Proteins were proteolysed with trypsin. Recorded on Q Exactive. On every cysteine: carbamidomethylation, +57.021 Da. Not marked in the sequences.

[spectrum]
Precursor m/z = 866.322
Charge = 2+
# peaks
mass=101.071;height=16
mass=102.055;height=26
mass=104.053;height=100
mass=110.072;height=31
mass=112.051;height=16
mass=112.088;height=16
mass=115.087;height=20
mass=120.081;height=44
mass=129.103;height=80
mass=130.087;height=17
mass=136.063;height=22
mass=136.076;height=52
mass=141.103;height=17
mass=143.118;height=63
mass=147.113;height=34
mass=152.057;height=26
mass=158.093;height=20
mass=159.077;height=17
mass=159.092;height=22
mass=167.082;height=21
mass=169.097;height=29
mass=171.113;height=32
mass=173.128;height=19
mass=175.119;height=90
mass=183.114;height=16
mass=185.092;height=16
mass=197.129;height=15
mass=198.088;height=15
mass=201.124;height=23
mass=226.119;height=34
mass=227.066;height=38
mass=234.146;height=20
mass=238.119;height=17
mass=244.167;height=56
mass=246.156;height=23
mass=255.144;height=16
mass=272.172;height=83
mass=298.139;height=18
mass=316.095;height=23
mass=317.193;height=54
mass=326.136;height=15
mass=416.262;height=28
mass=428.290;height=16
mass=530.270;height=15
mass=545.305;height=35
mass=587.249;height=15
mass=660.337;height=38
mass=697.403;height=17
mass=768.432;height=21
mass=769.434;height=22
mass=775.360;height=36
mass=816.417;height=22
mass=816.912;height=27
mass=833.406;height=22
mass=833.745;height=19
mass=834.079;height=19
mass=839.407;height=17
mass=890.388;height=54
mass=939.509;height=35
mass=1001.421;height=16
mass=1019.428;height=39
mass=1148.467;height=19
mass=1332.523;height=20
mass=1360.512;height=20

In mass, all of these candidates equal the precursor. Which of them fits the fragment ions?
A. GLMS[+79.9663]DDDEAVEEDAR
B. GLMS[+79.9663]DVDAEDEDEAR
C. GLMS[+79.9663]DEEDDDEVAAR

C: GLMS[+79.9663]DEEDDDEVAAR. How many b and y ions match? 4 for A, 4 for B and 11 for C.

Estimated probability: 99%
Assigned peaks:
y1	175.12
y2	246.16
y3	317.19
y4	416.26
y5	545.31
y6	660.34
y7	775.36
y8	890.39
y9	1019.43
y10	1148.47
b2	171.11
y1-NH3	158.09
y9-H2O	1001.42
y12-H3PO4	1332.52
a2	143.12
E immonium	102.06
M immonium	104.05
R-NH3 immonium	112.09